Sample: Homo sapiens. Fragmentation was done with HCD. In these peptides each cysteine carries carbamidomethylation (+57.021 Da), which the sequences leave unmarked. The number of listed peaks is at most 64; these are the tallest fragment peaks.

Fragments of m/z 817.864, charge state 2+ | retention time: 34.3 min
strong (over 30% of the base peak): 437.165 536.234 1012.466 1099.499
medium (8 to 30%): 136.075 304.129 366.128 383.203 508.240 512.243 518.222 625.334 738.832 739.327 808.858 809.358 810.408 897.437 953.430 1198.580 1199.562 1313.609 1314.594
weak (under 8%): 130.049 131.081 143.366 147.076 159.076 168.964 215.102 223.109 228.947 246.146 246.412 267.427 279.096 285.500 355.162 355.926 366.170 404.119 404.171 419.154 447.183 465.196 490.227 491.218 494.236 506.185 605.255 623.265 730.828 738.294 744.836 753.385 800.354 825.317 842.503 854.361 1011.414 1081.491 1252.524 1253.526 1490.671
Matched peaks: 1099.499 -> y10 | 437.165 -> b4 | 536.234 -> b5 | 1012.466 -> y9 | 809.358 -> p-NH3^2 | 810.408 -> y7 | 897.437 -> y8 | 508.240 -> a5 | 625.334 -> y5 | 383.203 -> y3 | 1198.580 -> y11 | 808.858 -> p-H2O^2 | 136.075 -> immonium Y | 518.222 -> b5-H2O | 1313.609 -> y12 | 304.129 -> b3-H2O | 738.832 -> y13^2 | 512.243 -> y4 | 366.128 -> int SYD | 623.265 -> b6 | 825.317 -> b8 | 738.294 -> b7 | 1081.491 -> y10-H2O | 279.096 -> int YD | 419.154 -> b4-H2O | 159.076 -> b2 | 147.076 -> y1 | 605.255 -> b6-H2O | 465.196 -> int SYDV | 753.385 -> y6 | 1253.526 -> b12 M+1 | 1252.524 -> b12 | 494.236 -> y4-H2O | 744.836 -> b14^2 | 366.170 -> y3-NH3 | 246.146 -> y2 | 130.049 -> y1-NH3 | 215.102 -> int DV | 131.081 -> a2
Putative IDs:
  ASYDVSDSGQLEHVQ - confident
Elemental formula: C68H103N19O28
Theoretical neutral mass: 1633.7220 Da
Matched intensity: 84%
Backbone bonds with an ion: 13 of 14
Protein: ATP-dependent 6-phosphofructokinase, platelet type (PFKP, Q01813)
Residues: 766-780
Protein's organism: Homo sapiens
Neutral mass: 1633.713 Da